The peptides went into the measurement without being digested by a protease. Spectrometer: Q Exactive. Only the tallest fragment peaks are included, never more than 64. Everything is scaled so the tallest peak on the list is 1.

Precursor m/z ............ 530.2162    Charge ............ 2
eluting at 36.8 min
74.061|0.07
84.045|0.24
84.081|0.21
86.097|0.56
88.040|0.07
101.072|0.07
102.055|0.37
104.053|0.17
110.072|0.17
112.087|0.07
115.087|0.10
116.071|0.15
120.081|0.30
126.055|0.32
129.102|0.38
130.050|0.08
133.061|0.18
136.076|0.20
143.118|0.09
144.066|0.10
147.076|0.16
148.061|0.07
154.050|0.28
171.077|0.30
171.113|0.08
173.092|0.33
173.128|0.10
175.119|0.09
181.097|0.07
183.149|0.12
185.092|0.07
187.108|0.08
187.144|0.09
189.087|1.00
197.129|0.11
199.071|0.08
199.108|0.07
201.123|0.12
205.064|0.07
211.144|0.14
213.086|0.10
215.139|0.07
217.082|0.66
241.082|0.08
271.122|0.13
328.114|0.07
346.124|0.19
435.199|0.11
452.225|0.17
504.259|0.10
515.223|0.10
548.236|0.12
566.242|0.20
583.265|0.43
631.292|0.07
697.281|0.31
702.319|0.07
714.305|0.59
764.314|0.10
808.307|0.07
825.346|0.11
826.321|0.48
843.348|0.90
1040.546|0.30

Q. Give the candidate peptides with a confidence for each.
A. SEEMMRYN
P(correct): 99%

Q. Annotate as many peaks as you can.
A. 84.05 imm E-H2O | 102.06 imm E | 104.05 imm M | 112.09 imm R-NH3 | 133.06 y(1) | 136.08 imm Y | 189.09 a(2) | 199.07 b(2)-H2O | 217.08 b(2) | 328.11 b(3)-H2O | 346.12 b(3) | 435.20 y(3)-NH3 | 452.23 y(3) | 548.24 internal EMMR | 566.24 y(4)-NH3 | 583.27 y(4) | 697.28 y(5)-NH3 | 714.31 y(5) | 825.35 y(6)-H2O | 826.32 y(6)-NH3 | 843.35 y(6)

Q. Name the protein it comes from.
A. Enamelin (ENAM, Q9NRM1), residues 54 to 61.

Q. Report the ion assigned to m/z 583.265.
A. m/z 583.265 corresponds to y(4), i.e. the last 4 residues (MRYN), charge 1+.